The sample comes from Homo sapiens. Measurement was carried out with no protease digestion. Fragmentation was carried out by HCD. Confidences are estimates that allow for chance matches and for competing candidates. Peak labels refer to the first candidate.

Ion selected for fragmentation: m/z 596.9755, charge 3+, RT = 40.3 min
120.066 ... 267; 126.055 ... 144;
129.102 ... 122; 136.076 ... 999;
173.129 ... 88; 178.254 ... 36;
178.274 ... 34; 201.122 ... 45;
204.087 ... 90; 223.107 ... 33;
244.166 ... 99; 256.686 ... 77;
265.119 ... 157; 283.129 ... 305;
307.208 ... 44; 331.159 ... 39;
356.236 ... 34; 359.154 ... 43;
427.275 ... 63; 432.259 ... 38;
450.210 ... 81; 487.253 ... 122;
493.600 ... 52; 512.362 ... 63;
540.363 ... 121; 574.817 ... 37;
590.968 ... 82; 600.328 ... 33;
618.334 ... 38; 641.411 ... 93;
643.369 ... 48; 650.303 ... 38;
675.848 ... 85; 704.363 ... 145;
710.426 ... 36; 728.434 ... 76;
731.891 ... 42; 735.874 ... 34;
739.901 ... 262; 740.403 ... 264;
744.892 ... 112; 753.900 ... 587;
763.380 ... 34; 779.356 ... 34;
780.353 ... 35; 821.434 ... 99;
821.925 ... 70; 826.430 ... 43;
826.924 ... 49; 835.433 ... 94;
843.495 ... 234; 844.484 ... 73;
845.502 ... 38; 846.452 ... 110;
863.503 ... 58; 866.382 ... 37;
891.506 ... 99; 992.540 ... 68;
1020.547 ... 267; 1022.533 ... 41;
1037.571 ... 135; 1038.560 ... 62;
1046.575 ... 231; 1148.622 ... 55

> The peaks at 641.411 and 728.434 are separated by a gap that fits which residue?
A residue mass of 87.032, that of serine (S), matches the observed gap of 87.023.

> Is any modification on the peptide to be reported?
The answer is no.

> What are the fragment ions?
120.066 → y1
283.129 → y2
356.236 → b3
427.275 → b4
540.363 → b5
641.411 → b6
728.434 → b7
891.506 → b8
1020.547 → b9
1148.622 → b10
574.817 → b10 2+
618.334 → b11 2+
675.848 → b12 2+
704.363 → b13 2+
753.900 → b14 2+
835.433 → b15 2+
265.119 → y2-H2O
710.426 → b7-H2O
744.892 → b14-H2O 2+
826.430 → b15-H2O 2+
826.924 → b15-NH3 2+
512.362 → a5
863.503 → a8
590.968 → prec-H2O 3+
331.159 → int. KSD
359.154 → int. SDGV
136.076 → immonium Y

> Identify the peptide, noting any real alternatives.
RKAAITSYEKSDGVYT (prob. 0.99)

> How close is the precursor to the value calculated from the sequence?
The computed m/z is 596.9757; the error is therefore -0.4 ppm.

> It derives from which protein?
High affinity immunoglobulin epsilon receptor subunit gamma (FCER1G, P30273), residues 51 to 66.

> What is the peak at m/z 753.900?
What appears at m/z 753.900 is b14 2+, namely the first 14 residues (RKAAITSYEKSDGV), charge 2+.